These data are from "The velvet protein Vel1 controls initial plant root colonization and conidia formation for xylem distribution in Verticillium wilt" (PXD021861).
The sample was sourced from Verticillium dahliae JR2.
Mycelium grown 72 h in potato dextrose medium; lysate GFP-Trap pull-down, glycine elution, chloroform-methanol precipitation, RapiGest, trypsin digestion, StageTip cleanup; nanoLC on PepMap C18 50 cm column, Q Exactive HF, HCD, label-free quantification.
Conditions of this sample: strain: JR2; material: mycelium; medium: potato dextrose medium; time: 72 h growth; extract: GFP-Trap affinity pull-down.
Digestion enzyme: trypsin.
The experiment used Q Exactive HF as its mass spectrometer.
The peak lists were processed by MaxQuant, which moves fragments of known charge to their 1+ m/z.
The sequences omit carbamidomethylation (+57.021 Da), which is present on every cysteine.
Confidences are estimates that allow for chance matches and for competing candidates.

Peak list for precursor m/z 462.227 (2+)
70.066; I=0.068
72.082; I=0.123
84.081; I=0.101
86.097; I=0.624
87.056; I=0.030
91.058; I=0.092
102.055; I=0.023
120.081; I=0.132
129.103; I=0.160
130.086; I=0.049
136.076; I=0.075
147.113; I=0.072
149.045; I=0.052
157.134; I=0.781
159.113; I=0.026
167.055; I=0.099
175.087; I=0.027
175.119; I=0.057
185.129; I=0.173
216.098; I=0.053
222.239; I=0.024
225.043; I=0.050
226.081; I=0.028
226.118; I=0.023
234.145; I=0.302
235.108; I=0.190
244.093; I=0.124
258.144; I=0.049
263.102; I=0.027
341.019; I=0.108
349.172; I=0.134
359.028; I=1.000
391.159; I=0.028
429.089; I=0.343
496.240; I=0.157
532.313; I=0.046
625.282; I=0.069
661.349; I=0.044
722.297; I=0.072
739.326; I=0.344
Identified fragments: y1 (147.113); y2 (234.145); y3 (349.172); y4 (496.240); y5 (625.282); y6 (739.326); b2 (185.129); y1-18 (129.103); y1-17 (130.086); y6-17 (722.297); a2 (157.134); int(NE-28) (216.098); int(NE-18) (226.081); int(FD-28) (235.108); int(NE) (244.093); int(FD) (263.102); int(NEF) (391.159); imm K-17 (84.081); imm L/I (86.097); imm N (87.056); imm E (102.055); imm F (120.081)
Assignment: ALNEFDSK (confidence 99%)
Intensity explained: 61%; Precursor neutral mass: 922.439 Da; Order taken from the database: A1-L2